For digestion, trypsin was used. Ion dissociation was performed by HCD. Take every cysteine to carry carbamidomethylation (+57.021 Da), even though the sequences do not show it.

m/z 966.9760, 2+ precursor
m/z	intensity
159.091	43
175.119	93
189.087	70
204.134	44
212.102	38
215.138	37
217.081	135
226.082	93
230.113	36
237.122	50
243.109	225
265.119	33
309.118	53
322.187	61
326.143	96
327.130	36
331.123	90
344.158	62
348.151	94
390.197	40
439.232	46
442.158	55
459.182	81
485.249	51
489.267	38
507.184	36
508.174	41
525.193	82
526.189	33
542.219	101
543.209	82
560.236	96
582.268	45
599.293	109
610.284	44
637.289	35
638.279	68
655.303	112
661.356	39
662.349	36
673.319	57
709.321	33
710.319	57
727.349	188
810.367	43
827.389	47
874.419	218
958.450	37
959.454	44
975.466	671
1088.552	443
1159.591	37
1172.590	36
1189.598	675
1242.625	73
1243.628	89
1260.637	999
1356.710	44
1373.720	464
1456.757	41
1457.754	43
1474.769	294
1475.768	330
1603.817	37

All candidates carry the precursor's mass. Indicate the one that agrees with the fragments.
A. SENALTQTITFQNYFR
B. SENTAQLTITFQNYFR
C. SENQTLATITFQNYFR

It's C: SENQTLATITFQNYFR. The matched b and y ions number 11 for A, 11 for B and 17 for C.

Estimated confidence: 99%
Fragment ions: y1 = 175.119 | a2 = 189.087 | QT-H2O internal = 212.102 | TL internal = 215.138 | b2 = 217.081 | QT internal = 230.113 | NQ internal = 243.109 | y2 = 322.187 | NQT-H2O internal = 326.143 | b3 = 331.123 | NQT internal = 344.158 | b4-NH3 = 442.158 | b4 = 459.182 | y3 = 485.249 | b5-H2O = 542.219 | b5-NH3 = 543.209 | b5 = 560.236 | y4-NH3 = 582.268 | y4 = 599.293 | b6-H2O = 655.303 | b6 = 673.319 | y5-NH3 = 710.319 | y5 = 727.349 | b8-H2O = 827.389 | y6 = 874.419 | y7 = 975.466 | y8 = 1088.552 | y9 = 1189.598 | y10-H2O = 1242.625 | y10-H2O isotope = 1243.628 | y10 = 1260.637 | y11 = 1373.720 | y12-H2O = 1456.757 | y12-NH3 = 1457.754 | y12 = 1474.769 | y12 isotope = 1475.768